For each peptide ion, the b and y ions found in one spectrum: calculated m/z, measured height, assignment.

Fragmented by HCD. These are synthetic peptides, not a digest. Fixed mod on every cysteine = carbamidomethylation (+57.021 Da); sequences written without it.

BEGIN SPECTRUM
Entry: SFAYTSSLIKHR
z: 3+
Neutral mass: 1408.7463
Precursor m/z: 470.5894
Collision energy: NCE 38
Peak m/z & Relative & assignment \\
235.1077 & 100 & b2 \\
840.5050 & 68 & y7 \\
440.2728 & 62 & y3 \\
941.5527 & 59 & y8 \\
553.3569 & 55 & y4 \\
175.1190 & 50 & y1 \\
753.4730 & 45 & y6 \\
312.1779 & 40 & y2 \\
471.2800 & 35 & y8++ \\
666.4410 & 29 & y5 \\
420.7561 & 24 & y7++ \\
552.8116 & 16 & y9++ \\
377.2401 & 15 & y6++ \\
306.1448 & 10 & b3 \\
588.3302 & 9 & y10++ \\
333.7241 & 6 & y5++ \\
1104.6160 & 3 & y9 \\
277.1821 & 2 & y4++ \\
END SPECTRUM

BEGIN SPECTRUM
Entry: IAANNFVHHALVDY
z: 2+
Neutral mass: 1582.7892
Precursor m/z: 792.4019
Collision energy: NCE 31
Peak m/z & Relative & assignment \\
538.2752 & 100 & b10++ \\
185.1284 & 68 & b2 \\
502.7567 & 53 & b9++ \\
594.8173 & 53 & b11++ \\
297.1081 & 42 & y2 \\
701.8649 & 32 & b13++ \\
1004.5061 & 26 & b9 \\
182.0812 & 24 & y1 \\
644.3515 & 22 & b12++ \\
854.4155 & 22 & y7 \\
1075.5432 & 21 & b10 \\
717.3566 & 20 & y6 \\
256.1656 & 17 & b3 \\
953.4839 & 14 & y8 \\
1399.6753 & 14 & y12 \\
867.4471 & 13 & b8 \\
1188.6272 & 12 & b11 \\
1100.5524 & 11 & y9 \\
1214.5953 & 11 & y10 \\
1328.6382 & 10 & y11 \\
396.1765 & 9 & y3 \\
700.3413 & 9 & y12++ \\
735.8599 & 8 & y13++ \\
370.2085 & 7 & b4 \\
484.2514 & 7 & b5 \\
1470.7124 & 6 & y13 \\
631.3198 & 4 & b6 \\
1287.6957 & 4 & b12 \\
664.8228 & 3 & y11++ \\
509.2606 & 2 & y4 \\
730.3882 & 2 & b7 \\
END SPECTRUM

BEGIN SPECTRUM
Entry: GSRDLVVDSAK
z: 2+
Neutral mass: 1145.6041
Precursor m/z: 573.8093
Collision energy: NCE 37
Peak m/z & Relative & assignment \\
842.4366 & 100 & b8 \\
147.1128 & 58 & y1 \\
628.3413 & 57 & b6 \\
305.1819 & 41 & y3 \\
929.4687 & 33 & b9 \\
218.1499 & 25 & y2 \\
727.4097 & 22 & b7 \\
1000.5058 & 17 & b10 \\
420.2089 & 15 & y4 \\
529.2729 & 14 & b5 \\
416.1888 & 13 & b4 \\
519.2773 & 9 & y5 \\
301.1619 & 5 & b3 \\
618.3457 & 4 & y6 \\
846.4567 & 4 & y8 \\
314.6743 & 3 & b6++ \\
731.4298 & 3 & y7 \\
145.0608 & 2 & b2 \\
421.7220 & 2 & b8++ \\
364.2085 & 1 & b7++ \\
465.2380 & 1 & b9++ \\
END SPECTRUM

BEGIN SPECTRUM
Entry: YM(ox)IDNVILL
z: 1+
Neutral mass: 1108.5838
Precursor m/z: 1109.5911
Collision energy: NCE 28
Peak m/z & Relative & assignment \\
752.3284 & 100 & b6 \\
865.4124 & 37 & b7 \\
311.1060 & 31 & b2 \\
653.2599 & 24 & b5 \\
424.1901 & 22 & b3 \\
539.2170 & 20 & b4 \\
978.4965 & 14 & b8 \\
END SPECTRUM

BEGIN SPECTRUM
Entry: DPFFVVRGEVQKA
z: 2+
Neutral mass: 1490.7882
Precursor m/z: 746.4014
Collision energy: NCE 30
Peak m/z & Relative & assignment \\
688.8879 & 100 & y12++ \\
218.1499 & 47 & y2 \\
360.1554 & 34 & b3 \\
1274.6528 & 34 & b11 \\
1132.6473 & 27 & y10 \\
213.0870 & 25 & b2 \\
1146.5942 & 20 & b10 \\
985.5789 & 18 & y9 \\
507.2238 & 17 & b4 \\
1047.5258 & 17 & b9 \\
886.5105 & 16 & y8 \\
787.4421 & 9 & y7 \\
861.4617 & 9 & b7 \\
346.2085 & 8 & y3 \\
566.8273 & 8 & y10++ \\
640.3615 & 8 & y11++ \\
606.2922 & 7 & b5 \\
1279.7157 & 7 & y11 \\
445.2769 & 5 & y4 \\
705.3607 & 5 & b6 \\
END SPECTRUM

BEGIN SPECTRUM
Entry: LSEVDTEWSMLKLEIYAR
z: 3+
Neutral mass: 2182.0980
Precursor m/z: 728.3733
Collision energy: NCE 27
Peak m/z & Relative & assignment \\
877.9427 & 100 & y14++ \\
991.9982 & 87 & y16++ \\
1035.5143 & 78 & y17++ \\
927.4769 & 72 & y15++ \\
201.1234 & 35 & b2 \\
820.4293 & 31 & y13++ \\
705.3841 & 21 & y11++ \\
330.1660 & 18 & b3 \\
769.9054 & 14 & y12++ \\
764.4301 & 11 & y6 \\
612.3445 & 8 & y10++ \\
651.3461 & 8 & y5 \\
969.4819 & 8 & b16++ \\
429.2344 & 7 & b4 \\
892.5251 & 7 & y7 \\
522.3035 & 6 & y4 \\
1223.6816 & 6 & y10 \\
446.7662 & 5 & y7++ \\
544.2613 & 4 & b5 \\
1005.6091 & 4 & y8 \\
1136.6497 & 4 & y9 \\
175.1190 & 3 & y1 \\
409.2194 & 3 & y3 \\
503.3082 & 3 & y8++ \\
1409.7610 & 3 & y11 \\
568.8284 & 2 & y9++ \\
831.4082 & 1 & b14++ \\
END SPECTRUM

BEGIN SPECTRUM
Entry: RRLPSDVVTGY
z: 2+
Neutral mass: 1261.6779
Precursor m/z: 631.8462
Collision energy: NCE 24
Peak m/z & Relative & assignment \\
363.2063 & 100 & b6++ \\
725.4053 & 28 & b6 \\
462.2747 & 18 & b8++ \\
538.2871 & 18 & y5 \\
512.7985 & 17 & b9++ \\
541.3093 & 16 & b10++ \\
340.1503 & 15 & y3 \\
412.7405 & 9 & b7++ \\
182.0812 & 7 & y1 \\
239.1026 & 6 & y2 \\
426.2935 & 5 & b3 \\
313.2095 & 3 & b2 \\
837.3989 & 3 & y8 \\
923.5421 & 3 & b8 \\
950.4829 & 2 & y9 \\
824.4737 & 1 & b7 \\
END SPECTRUM

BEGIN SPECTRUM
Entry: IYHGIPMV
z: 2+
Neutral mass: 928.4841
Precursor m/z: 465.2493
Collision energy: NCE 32
Peak m/z & Relative & assignment \\
584.3191 & 100 & b5 \\
471.2350 & 89 & b4 \\
118.0863 & 74 & y1 \\
414.2136 & 25 & b3 \\
346.1795 & 21 & y3 \\
249.1267 & 19 & y2 \\
681.3719 & 18 & b6 \\
341.1896 & 17 & b6++ \\
812.4124 & 14 & b7 \\
277.1547 & 11 & b2 \\
END SPECTRUM

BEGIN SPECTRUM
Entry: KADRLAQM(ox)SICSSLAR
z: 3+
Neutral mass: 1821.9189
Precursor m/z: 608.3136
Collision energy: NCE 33
Peak m/z & Relative & assignment \\
693.3348 & 100 & y6 \\
533.3042 & 40 & y5 \\
175.1190 & 24 & y1 \\
806.4189 & 17 & y7 \\
509.2609 & 16 & b9++ \\
847.9193 & 16 & y15++ \\
893.4509 & 16 & y8 \\
446.2722 & 14 & y4 \\
392.2272 & 12 & b7++ \\
465.7449 & 12 & b8++ \\
347.1711 & 8 & y6++ \\
655.3886 & 8 & b6 \\
783.4471 & 8 & b7 \\
246.1561 & 6 & y2 \\
812.4007 & 6 & y14++ \\
359.2401 & 5 & y3 \\
328.1979 & 4 & b6++ \\
471.2674 & 4 & b4 \\
565.8030 & 4 & b10++ \\
754.8872 & 3 & y13++ \\
200.1394 & 2 & b2 \\
315.1663 & 2 & b3 \\
403.7131 & 2 & y7++ \\
930.4825 & 2 & b8 \\
1017.5146 & 2 & b9 \\
1040.4863 & 2 & y9 \\
645.8183 & 1 & b11++ \\
1130.5986 & 1 & b10 \\
END SPECTRUM

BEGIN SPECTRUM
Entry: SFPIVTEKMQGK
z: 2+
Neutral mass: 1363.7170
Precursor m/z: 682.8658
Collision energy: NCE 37
Peak m/z & Relative & assignment \\
920.4870 & 100 & y8 \\
821.4186 & 82 & y7 \\
463.2333 & 51 & y4 \\
591.3283 & 35 & y5 \\
720.3709 & 28 & y6 \\
565.8156 & 26 & y10++ \\
1033.5710 & 26 & y9 \\
235.1077 & 25 & b2 \\
332.1928 & 22 & y3 \\
204.1343 & 20 & y2 \\
332.1605 & 17 & b3 \\
147.1128 & 15 & y1 \\
1130.6238 & 15 & y10 \\
460.7471 & 9 & y8++ \\
411.2129 & 3 & y7++ \\
END SPECTRUM

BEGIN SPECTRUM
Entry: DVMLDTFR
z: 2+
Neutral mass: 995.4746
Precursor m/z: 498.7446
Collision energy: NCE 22
Peak m/z & Relative & assignment \\
782.3865 & 100 & y6 \\
651.3461 & 55 & y5 \\
215.1026 & 48 & b2 \\
538.2620 & 42 & y4 \\
391.6969 & 35 & y6++ \\
346.1431 & 21 & b3 \\
423.2350 & 7 & y3 \\
459.2272 & 4 & b4 \\
322.1874 & 2 & y2 \\
441.2311 & 1 & y7++ \\
END SPECTRUM

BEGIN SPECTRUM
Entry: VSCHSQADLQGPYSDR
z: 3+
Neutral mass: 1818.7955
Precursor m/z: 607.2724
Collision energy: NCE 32
Peak m/z & Relative & assignment \\
694.3155 & 100 & y6 \\
885.3519 & 53 & b8 \\
637.2940 & 40 & y5 \\
822.3741 & 24 & y7 \\
319.1506 & 23 & y5++ \\
443.1796 & 22 & b8++ \\
540.2413 & 19 & y4 \\
998.4360 & 15 & b9 \\
377.1779 & 14 & y3 \\
175.1190 & 13 & y1 \\
699.2879 & 10 & b6 \\
770.3250 & 8 & b7 \\
347.6614 & 6 & y6++ \\
571.2293 & 5 & b5 \\
935.4581 & 5 & y8 \\
484.1973 & 4 & b4 \\
499.7216 & 4 & b9++ \\
1126.4946 & 4 & b10 \\
290.1459 & 3 & y2 \\
592.2617 & 3 & b11++ \\
1183.5160 & 3 & b11 \\
187.1077 & 2 & b2 \\
1050.4851 & 2 & y9 \\
END SPECTRUM